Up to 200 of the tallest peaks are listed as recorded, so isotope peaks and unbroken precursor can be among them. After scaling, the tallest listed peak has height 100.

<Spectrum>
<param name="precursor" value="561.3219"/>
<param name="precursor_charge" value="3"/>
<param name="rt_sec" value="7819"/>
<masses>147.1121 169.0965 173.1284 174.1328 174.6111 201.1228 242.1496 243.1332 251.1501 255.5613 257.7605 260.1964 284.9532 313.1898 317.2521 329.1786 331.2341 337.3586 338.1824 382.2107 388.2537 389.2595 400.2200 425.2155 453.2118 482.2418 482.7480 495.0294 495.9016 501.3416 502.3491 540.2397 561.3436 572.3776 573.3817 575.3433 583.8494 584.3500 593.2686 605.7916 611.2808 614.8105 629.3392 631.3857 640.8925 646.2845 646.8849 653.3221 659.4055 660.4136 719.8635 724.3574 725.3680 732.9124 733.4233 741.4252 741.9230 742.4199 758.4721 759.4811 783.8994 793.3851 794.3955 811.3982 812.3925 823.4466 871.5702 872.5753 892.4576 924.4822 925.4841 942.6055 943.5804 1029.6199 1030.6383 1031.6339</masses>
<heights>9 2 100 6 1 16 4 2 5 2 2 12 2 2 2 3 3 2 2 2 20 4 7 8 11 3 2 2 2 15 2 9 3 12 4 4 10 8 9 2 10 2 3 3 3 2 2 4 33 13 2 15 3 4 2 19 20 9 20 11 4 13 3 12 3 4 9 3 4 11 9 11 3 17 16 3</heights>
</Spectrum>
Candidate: SLSDLHSAIVSAIGALK
Chance of being right: 99%
Also possible: -
Modifications: none | Chemical formula: C74H128N20O24 | Mass error: +1.7 ppm | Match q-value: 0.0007 | Observed mass: 1680.944 Da | Order not shown by the fragments: S1-L2, S3-L5
Labelled peaks: a2 173.13, y7 659.41, y4 388.25, y8 758.47, y15²⁺+i 741.92, y15²⁺ 741.43, y11 1029.62, b2 201.12, y5 501.34, b8-H2O 793.39, y7+i 660.41, b8 811.40, y6 572.38, y2 260.20, internal SDLH 453.21, b9 924.48, y10 942.61, y8+i 759.48, y12²⁺ 583.85, y15²⁺+2i 742.42, y1 147.11, y9 871.57, b9+i 925.48, y12²⁺+i 584.35, a2+i 174.13, internal LH 251.15, b6 653.32, y15-NH3²⁺ 732.91, y6+i 573.38, internal AIG 242.15, y4+i 389.26, y12-NH3²⁺ 575.34, y13-H2O²⁺ 631.39, y3 331.23, b8-H2O+i 794.40, y9+i 872.58, y5+i 502.35, internal AIGA 313.19, internal LHS 338.18

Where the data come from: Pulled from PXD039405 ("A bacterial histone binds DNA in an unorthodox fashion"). The sample: organism: Bdellovibrio bacteriovorus; material: cells; extract: whole cell extract; method: Q Exactive, HCD, 120 min gradient. The digest was prepared with trypsin. Fragmentation: HCD.